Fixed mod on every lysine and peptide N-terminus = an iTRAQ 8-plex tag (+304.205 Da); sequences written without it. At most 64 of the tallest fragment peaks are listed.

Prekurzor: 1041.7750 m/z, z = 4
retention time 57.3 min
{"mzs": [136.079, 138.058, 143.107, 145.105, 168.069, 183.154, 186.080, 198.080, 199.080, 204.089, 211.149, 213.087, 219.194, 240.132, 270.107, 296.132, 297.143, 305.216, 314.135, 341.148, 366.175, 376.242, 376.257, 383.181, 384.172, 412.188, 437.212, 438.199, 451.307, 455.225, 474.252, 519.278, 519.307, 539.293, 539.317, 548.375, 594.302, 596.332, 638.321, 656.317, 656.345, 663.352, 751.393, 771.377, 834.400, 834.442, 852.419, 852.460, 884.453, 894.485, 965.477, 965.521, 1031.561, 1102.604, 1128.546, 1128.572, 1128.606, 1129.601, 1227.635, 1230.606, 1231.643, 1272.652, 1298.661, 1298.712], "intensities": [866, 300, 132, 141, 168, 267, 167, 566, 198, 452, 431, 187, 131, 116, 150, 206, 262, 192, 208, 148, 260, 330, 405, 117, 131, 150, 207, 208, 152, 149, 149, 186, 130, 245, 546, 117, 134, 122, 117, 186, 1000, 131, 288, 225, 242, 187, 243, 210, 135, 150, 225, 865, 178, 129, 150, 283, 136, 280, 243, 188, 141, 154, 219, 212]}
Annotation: 656.345 -> y6 | 136.079 -> imm Y | 965.521 -> b6 | 539.317 -> b2 | 376.257 -> b1 | 751.393 -> b4 | 1128.572 -> b7 | 366.175 -> int IDH | 1227.635 -> b8 | 771.377 -> y7 | 1298.712 -> b9 | 314.135 -> int PDT | 296.132 -> int HGT | 1230.606 -> y11 | 834.442 -> b5-H2O | 270.107 -> int GPD | 1128.546 -> y21-H2O^2+ | 884.453 -> y8 | 663.352 -> y12-H2O^2+
Proposed sequence: AYPDTLYVAPLIGPDTVSTMPDQALQAFIDHGTVSR (0.90)
Mods: only the fixed ones | Chemical formula: C180[13C]7H291N46[15N]O58S | Calculated mass: 4163.1192 Da | Matched intensity: 42% | Bonds covered: 11 of 35 | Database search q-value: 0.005 | Source protein: Uncharacterized protein (Ahy_A04g017076, A0A445D9V9) | Neutral mass: 4163.071 Da | Order taken from the database: P3-D4, T5-L6, P10-L25, Q26-F28, H31-R36

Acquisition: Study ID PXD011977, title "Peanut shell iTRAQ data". Sample origin: Arachis hypogaea. Conditions of this sample: run type: fraction series; material: shell; extract: high-pH reversed-phase peptide fraction; itraq channels: mixed treatment conditions. Proteins were digested with trypsin. Instrument for these spectra: TripleTOF 5600.